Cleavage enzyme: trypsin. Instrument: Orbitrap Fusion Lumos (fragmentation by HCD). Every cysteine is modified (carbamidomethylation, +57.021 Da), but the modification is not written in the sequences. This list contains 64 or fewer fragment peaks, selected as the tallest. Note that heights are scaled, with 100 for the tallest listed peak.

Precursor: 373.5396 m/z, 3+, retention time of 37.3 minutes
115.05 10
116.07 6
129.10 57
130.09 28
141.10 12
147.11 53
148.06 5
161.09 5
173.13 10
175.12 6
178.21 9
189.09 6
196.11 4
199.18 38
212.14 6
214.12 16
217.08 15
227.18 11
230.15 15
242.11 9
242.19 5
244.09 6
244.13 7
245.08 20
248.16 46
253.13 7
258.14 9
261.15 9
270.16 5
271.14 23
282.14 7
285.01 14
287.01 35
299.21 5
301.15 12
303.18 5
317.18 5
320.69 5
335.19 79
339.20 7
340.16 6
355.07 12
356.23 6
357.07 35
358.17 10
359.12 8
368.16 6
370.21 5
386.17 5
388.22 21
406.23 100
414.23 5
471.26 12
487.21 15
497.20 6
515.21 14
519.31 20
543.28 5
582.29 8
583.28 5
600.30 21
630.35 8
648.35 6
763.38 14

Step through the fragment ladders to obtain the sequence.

A precursor at m/z 373.5396 with charge 3+ means a neutral mass of 1117.597 Da.

y ladder from the C-terminus, baseline water + proton = 19.018:
y1 147.11: +128.09 = K
y2 248.16: +101.05 = T
y3 335.19: +87.03 = S
y4 406.23: +71.04 = A
y5 519.31: +113.08 = L/I
y6 648.35: +129.04 = E
y7 763.38: +115.03 = D
Beyond the last y ion, up to the whole peptide (MH+): 355.22 = a gap, not read here

b ions read from the N-terminal end; the starting point is a proton (1.007):
b? 356.23: +355.22 = a gap, not read here
b? 471.26: +115.03 = D
b? 600.30: +129.04 = E

Sequence with mass gaps: [355.22]DELASTK. L stands for leucine or isoleucine, which have the same mass.

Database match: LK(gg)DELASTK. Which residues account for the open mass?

355.22 Da is LK(gg), whose residues add up to 355.222.
Calculated mass 1117.598 Da; observed 1117.597 Da.

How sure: secure, 99%
Identified fragments: 116.07 (y_2-NH3^2), 129.10 (y_1-H2O), 130.09 (y_1-NH3), 147.11 (y_1), 161.09 (int ST-CO), 189.09 (int ST), 217.08 (int DE-CO), 230.15 (y_2-H2O), 245.08 (int DE), 248.16 (y_2), 317.18 (y_3-H2O), 335.19 (y_3), 339.20 (b_2-NH3), 356.23 (b_2), 388.22 (y_4-H2O), 406.23 (y_4), 471.26 (b_3), 487.21 (int K(gg)DE), 519.31 (y_5), 582.29 (b_4-H2O), 600.30 (b_4), 630.35 (y_6-H2O), 648.35 (y_6), 763.38 (y_7)